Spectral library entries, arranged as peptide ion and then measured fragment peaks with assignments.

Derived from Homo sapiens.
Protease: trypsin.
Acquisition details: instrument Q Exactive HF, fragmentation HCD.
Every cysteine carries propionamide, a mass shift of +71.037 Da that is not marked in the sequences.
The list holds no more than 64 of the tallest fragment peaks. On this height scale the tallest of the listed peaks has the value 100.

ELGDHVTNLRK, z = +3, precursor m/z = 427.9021
91.876 2%
101.071 10%
102.055 6% (a1+)
110.071 24% (immonium H)
129.066 7%
129.102 4% (y1-H2O+)
130.086 2% (y1-NH3+)
136.075 5%
141.065 9%
142.123 2%
175.119 9%
187.144 73%
197.113 2%
197.128 100%
197.146 2%
209.139 5% (HV-CO internal)
215.139 34% (a2+)
225.123 17% (b2-H2O+)
231.096 6%
237.135 8% (HV internal)
253.092 5% (DH internal)
288.203 2%
292.103 13%
303.214 2% (y2+)
310.114 30% (GDH internal)
347.192 7% (y9+++)
363.178 4%
365.731 2% (y6++)
370.213 5%
381.187 10%
384.887 2% (y10+++)
385.220 5%
402.244 4%
409.180 6% (GDHV internal)
409.218 6%
415.894 4%
416.227 6%
416.294 7% (y3+)
421.896 23% (p-H2O+++)
425.751 4% (y7-NH3++)
434.261 28% (y7++)
447.231 2%
456.239 11%
480.769 4%
491.772 6% (y8++)
502.768 2%
503.294 10%
506.235 2%
511.280 15% (y9-H2O++)
511.776 16% (y9-NH3++)
513.314 5% (y4-NH3+)
520.284 53% (y9++)
530.340 13% (y4+)
534.230 7% (b5-H2O+)
538.259 4%
568.306 2%
576.824 6% (y10++)
602.361 6%
614.366 8% (y5-NH3+)
631.387 42% (y5+)
633.297 2% (b6-H2O+)
639.308 45%
713.423 4% (y6-NH3+)
730.453 19% (y6+)
Match confidence: 0.99